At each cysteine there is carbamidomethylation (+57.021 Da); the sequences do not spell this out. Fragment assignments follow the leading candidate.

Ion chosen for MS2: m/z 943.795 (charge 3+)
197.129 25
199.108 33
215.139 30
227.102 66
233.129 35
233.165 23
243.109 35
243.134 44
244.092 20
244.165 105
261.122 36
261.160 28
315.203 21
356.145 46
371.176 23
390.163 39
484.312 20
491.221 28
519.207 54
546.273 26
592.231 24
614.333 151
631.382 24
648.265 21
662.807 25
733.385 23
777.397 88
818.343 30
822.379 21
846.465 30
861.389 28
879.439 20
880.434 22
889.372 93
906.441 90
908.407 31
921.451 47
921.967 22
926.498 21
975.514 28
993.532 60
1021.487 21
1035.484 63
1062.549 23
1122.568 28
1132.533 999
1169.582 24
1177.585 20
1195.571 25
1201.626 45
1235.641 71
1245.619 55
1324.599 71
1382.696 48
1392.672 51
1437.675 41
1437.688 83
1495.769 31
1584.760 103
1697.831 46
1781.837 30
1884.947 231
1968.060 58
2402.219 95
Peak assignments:
* 244.165 = y2 +PK
* 315.203 = y3 +A
* 614.333 = y6 +PMA
* 777.397 = y7 +Y
* 906.441 = y8 +E
* 1035.484 = y9 +E
* 1132.533 = y10 +P
* 1245.619 = y11 +L
* 1062.549 = y18^2+
* 592.231 = b5
* 1195.571 = b11
* 1324.599 = b12 +E
* 662.807 = b12^2+
* 1437.688 = b13 +L
* 1584.760 = b14 +F
* 1697.831 = b15 +L
* 199.108 = PE-CO internal
* 215.139 = LE-CO internal
* 227.102 = PE internal
* 233.129 = PY-CO internal
* 233.165 = LF-CO internal
* 243.134 = LE internal
* 244.092 = EGG internal
* 261.122 = PY internal
* 261.160 = LF internal
* 356.145 = PEE internal
* 371.176 = PMAA internal
* 484.312 = KLEL internal
* 519.207 = PEEY internal
Plausible peptides:
1. DSPYEGGTFKLELFLPEEYPMAAPK: 99%
Modified residues: none
Intensity explained: 62%
Bond coverage: 13 of 24
Protein: UBC core domain-containing protein (NEMVEDRAFT_v1g137658, A7S6Q0)
Residues: 46-70
Species: Nematostella vectensis
Stretches of unproven order: D1-E5, T8-L11, P20-A22, P24-K25

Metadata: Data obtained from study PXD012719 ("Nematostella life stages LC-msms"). Derived from Nematostella vectensis. Digest: trypsin. Instrument of acquisition: Q Exactive. The software merged each recognised isotope cluster into one peak at charge 1.